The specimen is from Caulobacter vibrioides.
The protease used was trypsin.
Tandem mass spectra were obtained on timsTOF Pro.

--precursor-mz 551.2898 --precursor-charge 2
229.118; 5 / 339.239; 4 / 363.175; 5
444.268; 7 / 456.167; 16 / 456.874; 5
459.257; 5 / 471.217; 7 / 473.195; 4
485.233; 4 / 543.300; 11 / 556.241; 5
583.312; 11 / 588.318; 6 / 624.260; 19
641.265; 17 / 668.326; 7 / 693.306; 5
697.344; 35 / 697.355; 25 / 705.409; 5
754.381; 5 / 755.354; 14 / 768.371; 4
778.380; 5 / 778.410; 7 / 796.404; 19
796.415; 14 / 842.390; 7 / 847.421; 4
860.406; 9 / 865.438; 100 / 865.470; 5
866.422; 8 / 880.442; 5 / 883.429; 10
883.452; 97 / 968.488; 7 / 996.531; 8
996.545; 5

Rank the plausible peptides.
{"KLPDGADVSLS": "confident"}

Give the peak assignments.
b9-H2O 865.438
b9 883.452
b7 697.355
b8 796.415
y9 860.406
b10 996.531
b9-NH3 866.422
y9-H2O 842.390
b8-H2O 778.410
b3 339.239

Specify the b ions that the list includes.
b3, b7, b8, b9 and b10.

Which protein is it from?
Beta sliding clamp (dnaN, P0CAU5), residues 80 to 90.